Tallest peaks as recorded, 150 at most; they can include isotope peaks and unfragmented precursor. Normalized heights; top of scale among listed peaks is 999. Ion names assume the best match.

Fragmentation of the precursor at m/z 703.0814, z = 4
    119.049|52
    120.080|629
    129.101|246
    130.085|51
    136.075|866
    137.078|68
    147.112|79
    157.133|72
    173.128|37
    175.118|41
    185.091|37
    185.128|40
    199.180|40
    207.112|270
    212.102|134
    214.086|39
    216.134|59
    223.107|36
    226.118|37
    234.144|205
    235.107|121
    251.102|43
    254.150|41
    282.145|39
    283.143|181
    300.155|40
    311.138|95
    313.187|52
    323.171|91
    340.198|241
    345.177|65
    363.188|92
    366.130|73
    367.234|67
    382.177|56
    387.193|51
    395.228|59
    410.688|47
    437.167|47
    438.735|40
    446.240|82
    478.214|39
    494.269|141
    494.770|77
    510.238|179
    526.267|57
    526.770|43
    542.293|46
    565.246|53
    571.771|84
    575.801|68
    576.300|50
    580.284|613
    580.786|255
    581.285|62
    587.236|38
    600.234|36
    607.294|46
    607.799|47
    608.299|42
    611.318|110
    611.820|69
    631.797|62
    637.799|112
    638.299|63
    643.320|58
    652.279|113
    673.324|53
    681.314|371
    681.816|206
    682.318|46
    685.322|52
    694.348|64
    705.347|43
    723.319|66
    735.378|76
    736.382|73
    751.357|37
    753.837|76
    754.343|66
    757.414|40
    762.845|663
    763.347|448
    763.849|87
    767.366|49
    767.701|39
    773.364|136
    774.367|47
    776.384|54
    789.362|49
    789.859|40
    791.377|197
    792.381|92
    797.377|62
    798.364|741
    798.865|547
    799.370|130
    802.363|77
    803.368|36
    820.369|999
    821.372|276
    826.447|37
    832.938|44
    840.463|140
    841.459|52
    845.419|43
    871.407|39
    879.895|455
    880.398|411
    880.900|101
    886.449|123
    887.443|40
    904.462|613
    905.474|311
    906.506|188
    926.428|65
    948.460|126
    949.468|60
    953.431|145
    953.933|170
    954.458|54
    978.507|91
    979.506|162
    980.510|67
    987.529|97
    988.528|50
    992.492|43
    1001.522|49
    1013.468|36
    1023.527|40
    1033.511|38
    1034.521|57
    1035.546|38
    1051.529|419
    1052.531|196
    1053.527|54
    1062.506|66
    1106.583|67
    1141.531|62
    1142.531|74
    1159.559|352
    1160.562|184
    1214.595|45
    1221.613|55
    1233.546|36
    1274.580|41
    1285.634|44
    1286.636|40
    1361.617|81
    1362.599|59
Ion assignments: y1 +K = 147.112 | y2 +S = 234.144 | y3 +E = 363.188 | y4 +D = 478.214 | y5 +S = 565.246 | y6 +S = 652.279 | y7 +A = 723.319 | y8 +P = 820.369 | y8^2 = 410.688 | y9 +K = 948.460 | y10 +N = 1062.506 | y11 +P = 1159.559 | y11^2 = 580.284 | y11^3 = 387.193 | y12 +D = 1274.580 | y12^2 = 637.799 | y13 +S = 1361.617 | y13^2 = 681.314 | y14^2 +Y = 762.845 | y15^2 +A = 798.364 | y16^2 +Y = 879.895 | y17^2 +F = 953.431 | y21^3 = 767.366 | b2 +SK = 216.134 | b4 +FM[+15.9949] = 510.238 | b5 +P = 607.294 | b7 +PS = 791.377 | b8 +I = 904.462 | b9 +F = 1051.529 | b9^2 = 526.267 | b10 +Y = 1214.595 | b10^2 = 607.799 | b11 +A = 1285.634 | b11^2 = 643.320 | y1-H2O = 129.101 | y1-NH3 = 130.085 | y3-H2O = 345.177 | y8-H2O = 802.363 | y11-NH3 = 1142.531 | y11-NH3^2 = 571.771 | y14-H2O^2 = 753.837 | y15-H2O^2 = 789.362 | b4-CH4SO = 446.240 | b7-H2O = 773.364 | b8-CH4SO = 840.463 | b8-H2O = 886.449 | b9-CH4SO = 987.529 | b9-H2O = 1033.511 | int PS = 185.091 | int YA-CO = 207.112 | int PN = 212.102 | int YS-CO = 223.107 | int YA = 235.107 | int YS = 251.102 | int PPS = 282.145 | int FY-CO = 283.143 | int FY = 311.138 | int PNK = 340.198 | int YSD = 366.130 | int FYA = 382.177 | int PPSI = 395.228 | int AYSD = 437.167 | imm(F) = 120.080 | imm(Y) = 136.075 | imm(Y) isotope = 137.078 | b9^2 isotope = 526.770 | y11^2 isotope = 580.786 | y11^2 2nd isotope = 581.285 | b10^2 isotope = 608.299 | y12^2 isotope = 638.299 | y13^2 isotope = 681.816 | y13^2 2nd isotope = 682.318 | y14-H2O^2 isotope = 754.343 | y14^2 isotope = 763.347 | y14^2 2nd isotope = 763.849 | y21^3 isotope = 767.701 | b7-H2O isotope = 774.367 | y15-H2O^2 isotope = 789.859 | b7 isotope = 792.381 | y15^2 isotope = 798.865 | y15^2 2nd isotope = 799.370 | y8-H2O isotope = 803.368 | y8 isotope = 821.372 | b8-CH4SO isotope = 841.459 | y16^2 isotope = 880.398 | y16^2 2nd isotope = 880.900 | y9 isotope = 949.468 | y17^2 isotope = 953.933 | b9-CH4SO isotope = 988.528 | b9 isotope = 1052.531 | b9 2nd isotope = 1053.527 | y11 isotope = 1160.562 | b11 isotope = 1286.636
Top candidate: SKFM[+15.9949]PPSIFYAYSDPNKPASSDESK [0.99]
PTMs: oxidation on M4
Molecular formula: C126H185N29O42S
Monoisotopic mass: 2808.2953 Da
Precursor error: +0.4 ppm
Share of listed intensity explained: 81%
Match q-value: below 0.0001
Species: Pisum sativum
Observed mass: 2808.296 Da
Order not fixed by the main ion series: S1-K2, F3-M4, P6-S7

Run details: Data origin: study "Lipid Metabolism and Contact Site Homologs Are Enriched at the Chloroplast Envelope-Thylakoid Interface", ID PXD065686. Species: Lathyrus oleraceus. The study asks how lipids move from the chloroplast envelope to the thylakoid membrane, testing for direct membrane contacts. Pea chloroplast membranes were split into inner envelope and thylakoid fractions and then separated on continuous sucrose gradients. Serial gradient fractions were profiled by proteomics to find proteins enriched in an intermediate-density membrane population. The sample: material: chloroplast membrane fraction; extract: sucrose gradient membrane fraction, in-gel tryptic digest. The sample was digested using trypsin. Measured on Orbitrap Eclipse.